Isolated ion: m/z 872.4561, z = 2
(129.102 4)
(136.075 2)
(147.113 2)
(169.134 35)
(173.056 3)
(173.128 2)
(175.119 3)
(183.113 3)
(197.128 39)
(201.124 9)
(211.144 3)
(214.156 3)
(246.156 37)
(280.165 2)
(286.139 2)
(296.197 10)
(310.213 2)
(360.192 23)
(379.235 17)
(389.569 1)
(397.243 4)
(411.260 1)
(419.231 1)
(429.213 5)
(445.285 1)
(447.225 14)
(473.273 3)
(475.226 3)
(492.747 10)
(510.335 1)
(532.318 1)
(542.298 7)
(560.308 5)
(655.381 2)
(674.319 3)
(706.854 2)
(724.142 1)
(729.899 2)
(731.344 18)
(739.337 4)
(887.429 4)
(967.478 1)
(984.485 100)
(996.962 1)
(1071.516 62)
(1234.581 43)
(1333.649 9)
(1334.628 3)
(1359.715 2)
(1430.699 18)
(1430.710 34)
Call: ISLPVYSPGVGAQGGDAR
Chance of being right: 99%
Could also be: -
Modified residues: none
Calculated monoisotopic mass: 1742.8951 Da
Precursor mass error: +1.4 ppm
Cleavages seen: 12 of 17
Measured neutral mass: 1742.898 Da
Order not fixed by the main ion series: I1-S2, G9-V10, A12-Q13, G14-D16
Matched peaks:
  175.119 y1
  246.156 y2
  475.226 y5
  674.319 y7
  731.344 y8
  887.429 y10
  984.485 y11
  492.747 y11^2
  1071.516 y12
  1234.581 y13
  1333.649 y14
  1430.699 y15
  201.124 b2
  411.260 b4
  706.854 y15-18^2
  183.113 b2-18
  296.197 b3-18
  655.381 b6-18
  173.128 a2
  169.134 internal-PV-28
  173.056 internal-GD
  197.128 internal-PV
  211.144 internal-LP
  310.213 internal-LPV
  360.192 internal-PVY
  397.243 internal-SLPV
  447.225 internal-PVYS
  473.273 internal-LPVY
  136.075 Y immonium

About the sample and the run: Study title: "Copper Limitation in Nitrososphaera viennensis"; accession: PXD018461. Sample source (organism): Nitrososphaera viennensis EN76. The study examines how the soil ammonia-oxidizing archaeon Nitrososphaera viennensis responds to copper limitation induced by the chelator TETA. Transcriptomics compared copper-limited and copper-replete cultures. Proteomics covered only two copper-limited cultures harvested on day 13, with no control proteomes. Experimental condition: strain: EN76; material: cells; treatment: copper limitation (TETA chelator); time: 13 days; extract: TRIzol protein extract. Proteolysis was carried out with trypsin. Acquired on Q Exactive Plus. Where isotope peaks gave a fragment's charge, it was converted to its singly charged m/z.